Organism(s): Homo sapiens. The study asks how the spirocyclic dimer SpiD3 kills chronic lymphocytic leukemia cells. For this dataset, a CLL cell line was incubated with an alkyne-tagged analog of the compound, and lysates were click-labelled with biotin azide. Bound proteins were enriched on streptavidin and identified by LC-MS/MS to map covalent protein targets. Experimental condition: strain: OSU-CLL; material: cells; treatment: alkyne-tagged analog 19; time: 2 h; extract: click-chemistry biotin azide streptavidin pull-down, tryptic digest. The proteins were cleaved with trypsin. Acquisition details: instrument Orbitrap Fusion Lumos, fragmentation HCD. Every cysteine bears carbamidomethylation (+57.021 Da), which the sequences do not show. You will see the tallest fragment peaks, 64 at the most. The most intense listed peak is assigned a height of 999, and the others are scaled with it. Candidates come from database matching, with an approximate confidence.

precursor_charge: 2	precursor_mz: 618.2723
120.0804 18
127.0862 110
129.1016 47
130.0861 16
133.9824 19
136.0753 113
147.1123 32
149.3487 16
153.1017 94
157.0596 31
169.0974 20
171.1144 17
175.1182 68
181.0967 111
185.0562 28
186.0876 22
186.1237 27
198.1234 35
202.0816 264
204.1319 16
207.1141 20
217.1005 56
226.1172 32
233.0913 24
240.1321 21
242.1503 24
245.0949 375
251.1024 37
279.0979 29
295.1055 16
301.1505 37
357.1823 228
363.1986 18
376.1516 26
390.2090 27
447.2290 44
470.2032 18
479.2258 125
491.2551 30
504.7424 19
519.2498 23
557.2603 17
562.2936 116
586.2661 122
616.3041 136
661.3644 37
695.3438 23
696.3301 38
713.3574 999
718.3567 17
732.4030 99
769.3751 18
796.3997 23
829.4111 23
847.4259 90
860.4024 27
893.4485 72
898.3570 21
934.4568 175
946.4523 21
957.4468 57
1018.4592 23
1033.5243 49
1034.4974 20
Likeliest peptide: YDPM(ox)PPESQR
Conf.: almost certain
Modified residues: oxidation on M4 | Elemental formula: C52H78N14O19S | Theoretical neutral mass: 1234.5288 Da | Explained intensity: 55% | Bonds covered: 7 of 9 | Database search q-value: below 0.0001 | Protein: 1-phosphatidylinositol 4,5-bisphosphate phosphodiesterase gamma-2 (PLCG2, P16885) | Protein positions: 1048-1057 | Species: Homo sapiens
Marked peaks:
mz,ion
136.0753,immonium Y
175.1182,y1
217.1005,int PM(ox)-CO
245.0949,int PM(ox)
251.1024,a2
279.0979,b2
357.1823,y6^2+
376.1516,b3
390.2090,y3
447.2290,y8-CH4SO^2+
479.2258,y8^2+
519.2498,y4
616.3041,y5
695.3438,y6-H2O
696.3301,y6-NH3
713.3574,y6
796.3997,y7-CH4SO
893.4485,y8-CH4SO
957.4468,y8